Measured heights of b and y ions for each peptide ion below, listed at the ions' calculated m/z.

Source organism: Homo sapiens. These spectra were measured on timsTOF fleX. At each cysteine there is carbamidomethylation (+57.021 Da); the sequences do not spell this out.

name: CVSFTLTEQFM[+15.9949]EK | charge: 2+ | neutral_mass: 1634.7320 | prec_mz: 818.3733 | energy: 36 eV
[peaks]
    260.106[100] (b2)
    347.138[65] (b3)
    423.191[36] (y3)
    494.207[29] (b4)
    570.259[78] (y4)
    595.254[70] (b5)
    698.318[66] (y5)
    708.339[34] (b6)
    809.386[61] (b7)
    827.360[30] (y6)
    928.408[61] (y7)
    1041.492[29] (y8)
    1142.540[41] (y9)
    1213.556[24] (b10)
    1289.608[27] (y10)
    1376.640[23] (y11)

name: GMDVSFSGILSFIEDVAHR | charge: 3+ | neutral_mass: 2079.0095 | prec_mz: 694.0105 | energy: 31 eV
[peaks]
    304.096[32] (b3)
    312.178[30] (y2)
    383.215[21] (y3)
    403.165[13] (b4)
    482.283[22] (y4)
    490.197[29] (b5)
    593.814[48] (y10 2+)
    597.310[17] (y5)
    637.265[29] (b6)
    678.867[18] (y12 2+)
    722.383[34] (y13 2+)
    726.353[26] (y6)
    781.319[25] (b8)
    795.917[47] (y14 2+)
    839.433[62] (y15 2+)
    839.437[100] (y7)
    888.968[35] (y16 2+)
    894.403[16] (b9)
    946.481[25] (y17 2+)
    986.505[4] (y8)
    1073.537[28] (y9)
    1186.621[9] (y10)
    1299.706[9] (y11)
    1356.727[9] (y12)

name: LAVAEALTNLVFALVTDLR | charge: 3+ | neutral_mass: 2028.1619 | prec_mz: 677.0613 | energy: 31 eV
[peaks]
    284.197[13] (b3)
    288.203[12] (y2)
    355.234[5] (b4)
    358.719[8] (y6 2+)
    403.230[9] (y3)
    467.771[18] (y8 2+)
    484.277[25] (b5)
    504.278[33] (y4)
    517.306[35] (y9 2+)
    555.314[14] (b6)
    603.346[100] (y5)
    668.398[17] (b7)
    681.393[14] (y12 2+)
    716.430[67] (y6)
    769.445[29] (b8)
    773.454[8] (y14 2+)
    787.467[60] (y7)
    883.488[19] (b9)
    934.536[91] (y8)
    996.572[41] (b10)
    1033.604[19] (y9)
    1095.641[23] (b11)
    1146.688[5] (y10)
    1242.709[17] (b12)
    1260.731[12] (y11)
    1361.779[5] (y12)

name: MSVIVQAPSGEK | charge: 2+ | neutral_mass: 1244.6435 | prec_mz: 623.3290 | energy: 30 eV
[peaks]
    333.177[47] (y3)
    420.209[64] (y4)
    431.232[49] (b4)
    517.262[97] (y5)
    588.299[51] (y6)
    658.359[34] (b6)
    716.357[55] (y7)
    729.396[60] (b7)
    815.426[100] (y8)
    928.510[50] (y9)
    1027.578[81] (y10)

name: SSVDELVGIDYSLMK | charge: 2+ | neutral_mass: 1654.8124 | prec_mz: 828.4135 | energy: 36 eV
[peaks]
    274.140[42] (b3)
    389.167[57] (b4)
    478.269[32] (y4)
    518.209[31] (b5)
    631.293[100] (b6)
    641.333[21] (y5)
    730.362[67] (b7)
    756.360[52] (y6)
    787.383[7] (b8)
    869.444[36] (y7)
    900.467[71] (b9)
    926.465[61] (y8)
    1025.534[26] (y9)
    1138.618[8] (y10)
    1267.660[5] (y11)
    1382.687[28] (y12)

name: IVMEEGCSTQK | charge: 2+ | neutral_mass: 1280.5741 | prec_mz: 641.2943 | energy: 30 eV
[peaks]
    463.251[100] (y4)
    602.285[23] (b5)
    623.282[47] (y5)
    809.346[54] (y7)
    938.388[44] (y8)
    1069.429[58] (y9)

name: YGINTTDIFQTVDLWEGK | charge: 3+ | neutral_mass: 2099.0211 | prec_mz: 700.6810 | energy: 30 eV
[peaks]
    333.177[28] (y3)
    334.176[39] (b3)
    374.187[51] (y6 2+)
    423.721[86] (y7 2+)
    448.219[42] (b4)
    519.256[36] (y4)
    538.275[48] (y9 2+)
    549.267[26] (b5)
    611.809[64] (y10 2+)
    632.340[46] (y5)
    650.314[40] (b6)
    668.351[42] (y11 2+)
    725.864[36] (y12 2+)
    747.367[96] (y6)
    765.341[37] (b7)
    846.436[65] (y7)
    878.425[100] (b8)
    947.483[86] (y8)
    1025.494[30] (b9)
    1075.542[42] (y9)
    1153.552[41] (b10)
    1222.610[59] (y10)
    1254.600[40] (b11)

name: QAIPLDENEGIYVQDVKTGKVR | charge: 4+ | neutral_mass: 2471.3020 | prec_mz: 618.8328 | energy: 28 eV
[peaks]
    313.187[60] (b3)
    459.304[54] (y4)
    515.804[66] (y9 2+)
    523.324[37] (b5)
    565.338[100] (y10 2+)
    638.351[40] (b6)
    646.870[48] (y11 2+)
    688.446[65] (y6)
    703.412[67] (y12 2+)
    731.922[78] (y13 2+)
    767.393[7] (b7)
    796.444[59] (y14 2+)
    853.465[49] (y15 2+)
    881.436[72] (b8)
    902.542[32] (y8)
    1030.600[45] (y9)
    1032.042[65] (y18 2+)
    1292.732[40] (y11)

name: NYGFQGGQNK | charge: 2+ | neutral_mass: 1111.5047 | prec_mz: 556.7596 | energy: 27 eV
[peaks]
    278.114[41] (b2)
    389.214[34] (y3)
    446.236[41] (y4)
    482.203[16] (b4)
    503.257[41] (y5)
    610.262[25] (b5)
    631.316[31] (y6)
    667.283[25] (b6)
    778.384[16] (y7)
    835.406[100] (y8)
    852.363[26] (b8)
    966.406[35] (b9)
    998.469[16] (y9)

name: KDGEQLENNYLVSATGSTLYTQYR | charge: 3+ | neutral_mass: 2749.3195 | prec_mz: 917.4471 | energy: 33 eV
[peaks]
    567.289[66] (y4)
    671.336[48] (b6)
    723.865[47] (y13 2+)
    730.352[76] (y5)
    800.378[100] (b7)
    831.902[97] (b15 2+)
    843.436[65] (y6)
    860.413[72] (b16 2+)
    1010.995[100] (b19 2+)
    1031.516[61] (y8)
    1088.537[11] (y9)
    1189.585[48] (y10)
    1260.622[34] (y11)
    1288.611[76] (b23 2+)
    1347.654[28] (y12)

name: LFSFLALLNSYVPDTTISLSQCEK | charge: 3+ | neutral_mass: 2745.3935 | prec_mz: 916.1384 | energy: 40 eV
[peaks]
    436.186[59] (y3)
    564.245[30] (y4)
    583.790[55] (y10 2+)
    608.344[40] (b5)
    641.303[100] (y11 2+)
    651.277[46] (y5)
    679.381[40] (b6)
    689.830[59] (y12 2+)
    764.361[45] (y6)
    792.465[15] (b7)
    851.393[46] (y7)
    864.411[30] (y15 2+)
    905.549[43] (b8)
    964.477[34] (y8)
    1106.625[24] (b10)
    1378.652[20] (y12)